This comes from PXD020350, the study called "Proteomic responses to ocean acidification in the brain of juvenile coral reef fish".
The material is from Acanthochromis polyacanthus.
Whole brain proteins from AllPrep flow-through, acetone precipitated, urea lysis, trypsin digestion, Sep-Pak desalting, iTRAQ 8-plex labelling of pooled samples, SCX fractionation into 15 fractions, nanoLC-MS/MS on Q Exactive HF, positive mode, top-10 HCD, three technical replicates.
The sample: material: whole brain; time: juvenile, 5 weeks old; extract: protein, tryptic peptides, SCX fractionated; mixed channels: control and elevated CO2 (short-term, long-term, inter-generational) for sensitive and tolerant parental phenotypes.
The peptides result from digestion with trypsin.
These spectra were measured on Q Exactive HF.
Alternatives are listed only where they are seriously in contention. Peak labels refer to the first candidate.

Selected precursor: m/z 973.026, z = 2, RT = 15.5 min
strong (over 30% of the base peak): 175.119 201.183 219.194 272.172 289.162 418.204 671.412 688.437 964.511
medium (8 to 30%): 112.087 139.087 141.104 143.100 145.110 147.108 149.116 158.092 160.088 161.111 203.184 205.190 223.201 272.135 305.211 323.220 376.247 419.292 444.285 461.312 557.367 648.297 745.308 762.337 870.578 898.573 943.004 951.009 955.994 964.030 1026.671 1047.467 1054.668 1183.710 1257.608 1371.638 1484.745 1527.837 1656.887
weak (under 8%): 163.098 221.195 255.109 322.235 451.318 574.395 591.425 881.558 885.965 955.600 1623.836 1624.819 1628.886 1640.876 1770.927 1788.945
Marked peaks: 175.119: y1 +R; 289.162: y2 +N; 418.204: y3 +E; 648.297: y5 +TE; 762.337: y6 +N; 1047.467: y9 +GVE; 1257.608: y11 +PI; 1371.638: y12 +N; 1484.745: y13 +L; 461.312: b1 +(itraq8)-R; 574.395: b2 +L; 688.437: b3 +N; 898.573: b5 +PI; 955.600: b6 +G; 1054.668: b7 +V; 1183.710: b8 +E; 1527.837: b11 +NTE; 1656.887: b12 +E; 1770.927: b13 +N; 885.965: b13++; 158.092: y1-NH3; 272.135: y2-NH3; 745.308: y6-NH3; 557.367: b2-NH3; 671.412: b3-NH3; 881.558: b5-NH3; 870.578: a5; 1026.671: a7; 1628.886: a12; 964.030: precursor-H2O++; 964.511: precursor-NH3++; 112.087: imm R-NH3; 305.211: intact tag
Matches: {"(itraq8)-RLNPIGVENTEENR": "99%"}
Modified residues: an iTRAQ 8-plex tag on the N-terminus
Molecular formula: C74[13C]7H137N26[15N]O28
Calculated mass: 1944.0332 Da
Intensity explained: 60%
Protein: Fructose-bisphosphate aldolase (A0A3Q1ERN4)
Organism: Acanthochromis polyacanthus
Observed mass: 1944.037 Da
Order not shown by the fragments: P4-I5, T10-E11